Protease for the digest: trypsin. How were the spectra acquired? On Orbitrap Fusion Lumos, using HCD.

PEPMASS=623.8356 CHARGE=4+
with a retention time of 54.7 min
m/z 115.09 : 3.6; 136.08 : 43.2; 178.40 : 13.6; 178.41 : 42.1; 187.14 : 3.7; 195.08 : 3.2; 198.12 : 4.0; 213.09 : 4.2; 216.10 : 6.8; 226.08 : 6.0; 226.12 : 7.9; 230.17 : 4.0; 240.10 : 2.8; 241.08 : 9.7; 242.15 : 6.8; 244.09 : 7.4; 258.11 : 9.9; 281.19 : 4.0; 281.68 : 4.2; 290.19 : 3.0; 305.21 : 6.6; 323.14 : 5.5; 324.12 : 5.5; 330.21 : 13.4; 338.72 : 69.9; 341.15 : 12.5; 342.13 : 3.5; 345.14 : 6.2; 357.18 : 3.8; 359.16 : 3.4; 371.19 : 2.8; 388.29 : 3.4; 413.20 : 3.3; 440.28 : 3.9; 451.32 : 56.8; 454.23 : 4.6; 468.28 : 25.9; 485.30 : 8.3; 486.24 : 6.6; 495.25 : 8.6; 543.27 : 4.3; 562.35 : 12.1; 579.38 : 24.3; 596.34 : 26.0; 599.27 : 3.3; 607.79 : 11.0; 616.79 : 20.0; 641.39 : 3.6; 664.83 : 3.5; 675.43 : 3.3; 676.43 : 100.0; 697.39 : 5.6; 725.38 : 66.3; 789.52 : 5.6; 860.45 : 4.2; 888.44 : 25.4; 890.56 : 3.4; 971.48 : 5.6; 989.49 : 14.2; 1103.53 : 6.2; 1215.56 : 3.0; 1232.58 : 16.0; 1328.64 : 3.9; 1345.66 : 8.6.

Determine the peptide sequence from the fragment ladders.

Neutral precursor mass: 2491.313 Da, from m/z 623.8356 at charge 4+.

Beginning at water plus a proton (19.018), read the y ions from the C-terminus:
y1 451.32: +432.30 = K(+304.21)
y2 579.38: +128.06 = Q
y3 676.43: +97.05 = P
y4 789.52: +113.09 = L/I
y5 890.56: +101.04 = T
From the last y ion to the whole peptide (MH+): 1601.76 = a gap that this step does not resolve

Series: b; read from: N-terminus; start: a proton (1.007):
b1 468.28: +467.27 = Y with the terminal +304.21
b2 596.34: +128.06 = Q
b3 725.38: +129.04 = E
b4 888.44: +163.06 = Y
b5 989.49: +101.05 = T
b6 1103.53: +114.04 = N
b7 1232.58: +129.05 = E
b8 1345.66: +113.08 = L/I

Given the precursor mass, the b ion at 1345.66 and the y ion at 890.56 break bonds that are 257.11 apart: tentatively A + W, or E + Q, order unknown

These steps get as far as [TMTpro]-YQEYTNEL(257.11 Da)TLPQK[TMTpro], leaving the gaps open. I and L are not distinguished.

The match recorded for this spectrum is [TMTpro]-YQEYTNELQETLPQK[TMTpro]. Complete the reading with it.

257.11: QE, 257.101 by calculation
Total: 2491.309 Da calculated, 2491.313 Da from the precursor.

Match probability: 0.99
Assignments:
y3: 676.43
y3²⁺: 338.72
b3: 725.38
y1: 451.32
immonium Y: 136.08
b2: 596.34
b1: 468.28
b4: 888.44
y2: 579.38
b7: 1232.58
b5: 989.49
y3-NH3²⁺: 330.21
int(QET-H2O): 341.15
y2-NH3: 562.35
int(QE): 258.11
b8: 1345.66
int(PQ): 226.12
int(NE): 244.09
int(LQ): 242.15
int(TN): 216.10
tag ion: 305.21
b6: 1103.53
int(TNE): 345.14
int(NE-H2O): 226.08
y4: 789.52
a3: 697.39
b5-H2O: 971.48
a4: 860.45
y2-NH3²⁺: 281.68
int(PQ-CO): 198.12
a1: 440.28
b8-NH3: 1328.64
int(NEL): 357.18
int(QET): 359.16
y5: 890.56
y2²⁺: 290.19
b7-NH3: 1215.56
int(ELQ): 371.19
int(QE-H2O): 240.10